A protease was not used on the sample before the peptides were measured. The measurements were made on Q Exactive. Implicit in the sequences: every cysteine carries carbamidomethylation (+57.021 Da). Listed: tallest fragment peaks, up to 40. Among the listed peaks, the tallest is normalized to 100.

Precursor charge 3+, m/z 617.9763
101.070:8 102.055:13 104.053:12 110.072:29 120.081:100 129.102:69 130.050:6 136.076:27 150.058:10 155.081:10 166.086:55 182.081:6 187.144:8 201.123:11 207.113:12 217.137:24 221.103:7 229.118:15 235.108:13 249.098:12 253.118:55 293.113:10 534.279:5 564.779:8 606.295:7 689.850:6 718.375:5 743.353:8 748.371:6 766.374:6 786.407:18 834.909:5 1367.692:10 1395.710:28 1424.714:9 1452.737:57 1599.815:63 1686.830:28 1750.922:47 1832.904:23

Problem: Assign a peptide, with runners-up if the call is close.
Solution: [-17.0265]-QHSKAAHKQEPGLGFSF (prob. 0.99)

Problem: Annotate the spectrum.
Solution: {"166.09": "y1", "253.12": "y2", "249.10": "b2", "606.30": "b6", "743.35": "b7", "564.78": "b10++", "1395.71": "b13", "1452.74": "b14", "1599.82": "b15", "1686.83": "b16", "235.11": "y2-H2O", "689.85": "b13-NH3++", "834.91": "b16-H2O++", "221.10": "a2", "155.08": "int(PG)", "101.07": "imm Q", "102.06": "imm E", "110.07": "imm H", "120.08": "imm F"}

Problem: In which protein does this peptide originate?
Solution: Medium-chain specific acyl-CoA dehydrogenase, mitochondrial (Acadm, P45952), residues 23 to 39.

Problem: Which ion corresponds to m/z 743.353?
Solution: m/z 743.353 is due to b7, that is, the first 7 residues (QHSKAAH), charge 1+.

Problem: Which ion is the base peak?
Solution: m/z: 120.081 | Ion: imm F | Description: the immonium ion of phenylalanine

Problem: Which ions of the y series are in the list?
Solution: y1 and y2.